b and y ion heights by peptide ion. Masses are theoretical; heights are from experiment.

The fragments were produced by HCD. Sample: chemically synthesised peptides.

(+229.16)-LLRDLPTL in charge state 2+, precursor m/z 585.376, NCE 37
* 132.102: 4 "y1"
* 233.150: 12 "y2"
* 330.202: 41 "y3"
* 343.254: 16 "b1"
* 364.237: 100 "b4++"
* 420.779: 19 "b5++"
* 456.338: 8 "b2"
* 469.305: 22 "b6++"
* 519.829: 22 "b7++"
* 714.414: 8 "y6"
* 727.466: 18 "b4"
* 827.499: 10 "y7"
* 840.550: 8 "b5"

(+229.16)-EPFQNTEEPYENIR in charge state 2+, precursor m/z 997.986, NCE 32
* 175.119: 18 "y1"
* 288.203: 3 "y2"
* 359.213: 100 "b1"
* 402.246: 18 "y3"
* 456.266: 6 "b2"
* 531.289: 3 "y4"
* 603.334: 9 "b3"
* 731.393: 15 "b4"
* 791.405: 59 "y6"
* 818.884: 12 "y13++"
* 845.435: 9 "b5"
* 920.447: 21 "y7"
* 946.483: 6 "b6"
* 1049.490: 9 "y8"
* 1075.526: 15 "b7"
* 1150.537: 12 "y9"
* 1204.568: 32 "b8"
* 1264.580: 15 "y10"
* 1392.639: 9 "y11"
* 1539.707: 3 "y12"
* 1593.727: 3 "b11"
* 1636.760: 47 "y13"

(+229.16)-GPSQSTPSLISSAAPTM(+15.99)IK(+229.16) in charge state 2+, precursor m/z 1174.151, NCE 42
* 287.192: 38 "b1"
* 376.276: 100 "y1"
* 384.244: 6 "b2"
* 471.276: 28 "b3"
* 489.360: 31 "y2"
* 599.335: 69 "b4"
* 636.395: 3 "y3"
* 686.367: 59 "b5"
* 787.415: 62 "b6"
* 834.496: 9 "y5"
* 971.500: 28 "b8"
* 1084.584: 31 "b9"
* 1197.668: 13 "b10"
* 1284.700: 7 "b11"
* 1371.732: 6 "b12"
* 1442.769: 8 "b13"
* 1513.806: 5 "b14"